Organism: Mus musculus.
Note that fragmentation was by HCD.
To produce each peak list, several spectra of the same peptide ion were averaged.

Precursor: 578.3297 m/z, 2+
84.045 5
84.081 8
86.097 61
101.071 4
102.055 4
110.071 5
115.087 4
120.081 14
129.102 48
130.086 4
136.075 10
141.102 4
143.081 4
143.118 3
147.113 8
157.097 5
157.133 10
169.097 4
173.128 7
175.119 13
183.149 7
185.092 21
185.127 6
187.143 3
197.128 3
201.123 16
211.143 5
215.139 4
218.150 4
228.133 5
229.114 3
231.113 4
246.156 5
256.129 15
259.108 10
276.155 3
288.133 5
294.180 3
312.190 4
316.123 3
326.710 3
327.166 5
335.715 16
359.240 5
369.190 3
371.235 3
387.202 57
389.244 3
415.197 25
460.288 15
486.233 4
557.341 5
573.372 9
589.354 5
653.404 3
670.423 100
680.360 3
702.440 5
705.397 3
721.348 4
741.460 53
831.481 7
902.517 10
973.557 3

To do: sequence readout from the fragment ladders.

Precursor m/z 578.3297 at 2+ works out to 1154.645 Da neutral mass.

y ions in order from the C-terminus, measured from water plus a proton (19.018):
y1 175.119: +156.101 = R
y2 246.156: +71.037 = A
y3 359.240: +113.084 = L/I
y4 460.288: +101.048 = T
y5 573.372: +113.084 = L/I
y6 670.423: +97.051 = P
y7 741.460: +71.037 = A
From the end of the y ladder to the whole peptide (MH+): 414.19 = an unresolved gap

We read the b series from the N-terminus, starting from a proton (1.007):
b2 259.108: +258.101 = tentatively E + E
b? 415.197: +156.089 = a gap that may be R, or G + V (this step gives no order)
b? 486.233: +71.036 = A

From these steps alone: [258.101 Da][156.089 Da]APLTLAR. Any L could be I.

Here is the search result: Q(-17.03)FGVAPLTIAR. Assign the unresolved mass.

Q(-17.03)F accounts for the 258.101 gap (calc. 258.100).
GV accounts for the 156.089 gap (calc. 156.090).
Its calculated mass is 1154.645 Da, and the precursor gives 1154.645.

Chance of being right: 0.99
Explained peaks: 670.423: y6+; 86.097: L/I immonium; 387.202: a4+; 741.460: y7+; 129.102: int GV-CO; 415.197: b4+; 335.715: y6++; 460.288: y4+; 120.081: F immonium; 175.119: y1+; 157.133: int IA-CO; 259.108: b2+; 573.372: y5+; 183.149: int PL-CO; 185.127: int IA; 84.045: a1+; 228.133: int GVA; 246.156: y2+; 359.240: y3+; 211.143: int PL; 288.133: a3+; 157.097: int GV; 312.190: int PLT; 169.097: int AP; 231.113: a2+; 486.233: b5+; 215.139: int LT; 141.102: int AP-CO; 371.235: y7++; 187.143: int LT-CO; 653.404: y6-NH3+; 326.710: y6-H2O++; 294.180: int PLT-H2O; 197.128: int LT-H2O